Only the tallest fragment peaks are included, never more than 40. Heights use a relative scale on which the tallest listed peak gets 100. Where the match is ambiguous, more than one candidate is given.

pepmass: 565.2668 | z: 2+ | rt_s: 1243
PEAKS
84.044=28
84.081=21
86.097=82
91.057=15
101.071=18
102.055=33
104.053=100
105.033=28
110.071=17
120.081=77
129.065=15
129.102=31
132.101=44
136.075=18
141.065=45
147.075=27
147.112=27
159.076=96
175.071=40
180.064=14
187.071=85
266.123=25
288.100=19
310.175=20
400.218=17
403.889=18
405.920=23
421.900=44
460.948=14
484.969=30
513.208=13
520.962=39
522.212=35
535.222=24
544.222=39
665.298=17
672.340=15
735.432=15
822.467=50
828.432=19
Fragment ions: {"immonium E-H2O": 84.04, "immonium L/I": 86.10, "immonium Q": 101.07, "immonium E": 102.06, "immonium H": 110.07, "immonium F": 120.08, "y1": 132.10, "a2": 159.08, "b2": 187.07, "y5": 672.34, "y7": 828.43}
Best hit: GEDGVQHQFL
Est. probability: 90%
Other possibilities: none in contention
Calculated mass: 1128.5200 Da
Precursor error: -0.8 ppm
Intensity explained: 38%
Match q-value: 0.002
From protein: von Willebrand factor (VWF, P04275)
Position in protein: 2259-2268
Organism: Homo sapiens

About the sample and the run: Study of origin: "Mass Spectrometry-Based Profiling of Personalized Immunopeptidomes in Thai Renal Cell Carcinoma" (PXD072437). Taxon: Homo sapiens. The sample: material: kidney tumour tissue; clinical group: renal cell carcinoma; extract: HLA class I immunopeptides (W6/32 immunoprecipitation); fraction: 2. These are peptides measured without any protease digest. Acquisition instrument: Q Exactive HF.